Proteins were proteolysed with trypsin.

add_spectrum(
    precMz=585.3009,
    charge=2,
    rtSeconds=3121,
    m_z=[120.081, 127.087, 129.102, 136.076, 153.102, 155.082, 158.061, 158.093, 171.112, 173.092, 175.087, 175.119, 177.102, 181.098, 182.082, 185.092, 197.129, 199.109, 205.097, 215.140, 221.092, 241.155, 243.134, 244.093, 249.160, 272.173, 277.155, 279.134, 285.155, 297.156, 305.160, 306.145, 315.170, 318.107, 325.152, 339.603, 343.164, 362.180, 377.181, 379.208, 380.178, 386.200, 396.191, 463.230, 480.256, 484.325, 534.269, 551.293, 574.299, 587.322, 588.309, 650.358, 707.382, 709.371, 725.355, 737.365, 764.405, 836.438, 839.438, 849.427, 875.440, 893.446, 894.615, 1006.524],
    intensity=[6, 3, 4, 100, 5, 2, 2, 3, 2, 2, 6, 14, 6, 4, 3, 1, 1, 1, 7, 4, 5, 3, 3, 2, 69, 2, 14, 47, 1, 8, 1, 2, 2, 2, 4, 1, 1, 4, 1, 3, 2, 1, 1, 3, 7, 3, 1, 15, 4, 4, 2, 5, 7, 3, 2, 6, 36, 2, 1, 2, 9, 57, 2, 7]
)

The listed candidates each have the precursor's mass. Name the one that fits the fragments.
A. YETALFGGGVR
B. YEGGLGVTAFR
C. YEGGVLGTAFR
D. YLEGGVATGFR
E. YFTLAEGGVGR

YLEGGVATGFR (D). Ion types: b and y; matched: 3 for A, 3 for B, 3 for C, 10 for D and 4 for E.

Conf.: firm
Fragment annotation:
ion	m/z
imm(F)	120.081
imm(Y)	136.076
internal AT-18	155.082
y1-17	158.093
internal VA	171.112
internal AT	173.092
y1	175.119
internal GF-28	177.102
internal GF	205.097
internal LE-28	215.140
internal LE	243.134
internal EGG	244.093
a2	249.160
b2	277.155
internal GGVA	285.155
y2-17	305.160
internal TGF	306.145
internal EGGV	343.164
y3-17	362.180
internal ATGF	377.181
y3	379.208
y4-17	463.230
y4	480.256
y5-17	534.269
y5	551.293
y6	650.358
y7	707.382
y8	764.405
y9-18	875.440
y9	893.446
y10	1006.524